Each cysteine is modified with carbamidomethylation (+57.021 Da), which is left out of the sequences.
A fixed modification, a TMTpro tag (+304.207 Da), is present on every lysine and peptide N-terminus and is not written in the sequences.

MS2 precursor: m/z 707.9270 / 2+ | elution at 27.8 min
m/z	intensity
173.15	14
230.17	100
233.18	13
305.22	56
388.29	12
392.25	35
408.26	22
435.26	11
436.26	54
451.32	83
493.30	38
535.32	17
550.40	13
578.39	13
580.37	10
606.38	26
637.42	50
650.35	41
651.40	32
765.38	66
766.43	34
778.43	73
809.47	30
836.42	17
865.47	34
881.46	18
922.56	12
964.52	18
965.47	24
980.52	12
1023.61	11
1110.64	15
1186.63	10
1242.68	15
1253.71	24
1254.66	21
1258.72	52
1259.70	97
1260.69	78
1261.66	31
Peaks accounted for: 451.32 y1; 637.42 y3; 809.47 y5; 922.56 y6; 1023.61 y7; 392.25 b1; 493.30 b2; 606.38 b3; 778.43 b5; 865.47 b6; 305.22 tag ion
Matches:
- STLGDSVK: 99%
Mass error: +4.9 ppm; Explained intensity: 34%; Bonds covered: 6 of 7; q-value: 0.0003

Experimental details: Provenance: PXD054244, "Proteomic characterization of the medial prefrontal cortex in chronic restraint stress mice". Sample from Mus musculus. Recorded for this sample: material: medial prefrontal cortex. Digestion: trypsin. Instrument | Orbitrap Fusion Lumos.